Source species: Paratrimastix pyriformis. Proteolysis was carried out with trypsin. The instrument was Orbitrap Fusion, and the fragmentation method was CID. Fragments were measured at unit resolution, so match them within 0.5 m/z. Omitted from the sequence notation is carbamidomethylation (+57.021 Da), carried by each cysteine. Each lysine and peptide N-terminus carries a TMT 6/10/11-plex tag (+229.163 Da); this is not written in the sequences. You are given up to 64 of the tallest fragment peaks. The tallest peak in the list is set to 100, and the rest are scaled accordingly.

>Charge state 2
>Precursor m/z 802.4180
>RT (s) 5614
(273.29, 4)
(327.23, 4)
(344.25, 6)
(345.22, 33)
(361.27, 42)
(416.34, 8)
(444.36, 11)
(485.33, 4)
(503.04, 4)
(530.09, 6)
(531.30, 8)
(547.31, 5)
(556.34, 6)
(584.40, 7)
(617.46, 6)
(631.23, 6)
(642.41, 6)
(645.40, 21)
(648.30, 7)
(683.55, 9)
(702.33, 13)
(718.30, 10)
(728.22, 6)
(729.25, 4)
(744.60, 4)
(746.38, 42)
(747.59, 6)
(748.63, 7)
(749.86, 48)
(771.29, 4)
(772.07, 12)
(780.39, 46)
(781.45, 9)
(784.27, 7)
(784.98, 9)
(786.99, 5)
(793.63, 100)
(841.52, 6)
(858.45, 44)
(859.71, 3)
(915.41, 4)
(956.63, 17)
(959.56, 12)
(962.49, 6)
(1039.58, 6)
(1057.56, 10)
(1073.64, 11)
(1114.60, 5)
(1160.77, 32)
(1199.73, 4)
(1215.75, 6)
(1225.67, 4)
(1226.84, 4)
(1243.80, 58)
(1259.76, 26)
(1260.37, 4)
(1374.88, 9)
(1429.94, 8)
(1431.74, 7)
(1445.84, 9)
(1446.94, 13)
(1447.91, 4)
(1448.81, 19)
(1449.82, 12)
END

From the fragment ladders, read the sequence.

The neutral mass is 1602.821 Da for the 2+ precursor at m/z 802.4180.

y ions read from the C-terminal end; the starting point is water plus a proton (19.018):
y2 361.27: +342.25 = a gap that may be R + W (this step gives no order)
y? 547.31: +186.04 = a gap that may be W, or A + D, or E + G, or S + V (this step gives no order)
y? 648.30: +100.99 = T
y? 858.45: +210.15 = a gap that may be L/I + P (this step gives no order)
y? 959.56: +101.11 = T
y? 1073.64: +114.08 = N
y? 1160.77: +87.13 = S
y? 1259.76: +98.99 = V
Last y ion to MH+: 344.07 = D with the terminal +229.16

b series, N-terminal end first, starting from the mass of a proton (1.007):
b1 345.22: +344.21 = D with the terminal +229.16
b2 444.36: +99.14 = V
b3 531.30: +86.94 = S
b4 645.40: +114.10 = N
b5 746.38: +100.98 = T
b7 956.63: +210.25 = a gap that may be L/I + P (this step gives no order)
b8 1057.56: +100.93 = T
b9 1114.60: +57.04 = G
b10 1243.80: +129.20 = E
Final b -> MH+ less water: 342.02 = a gap that may be R + W (this step gives no order)

The steps fix DVSNT<gap 210.25>TGE<gap 342.25>, where a mass stands for residues that they leave open.

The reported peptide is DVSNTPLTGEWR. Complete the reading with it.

210.25: PL, 210.137 by calculation
342.25: WR, 342.180 by calculation
Peptide mass: 1602.820 Da (calculated).

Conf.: 0.99
Peak identities: 344.25 y2-NH3, 345.22 b1, 361.27 y2, 416.34 a2, 444.36 b2, 531.30 b3, 547.31 y4, 617.46 a4, 645.40 b4, 648.30 y5, 746.38 b5, 793.63 precursor-H2O(2+), 841.52 y7-NH3, 858.45 y7, 956.63 b7, 959.56 y8, 1039.58 b8-H2O, 1057.56 b8, 1073.64 y9, 1114.60 b9, 1160.77 y10, 1215.75 a10, 1225.67 b10-H2O, 1243.80 b10, 1259.76 y11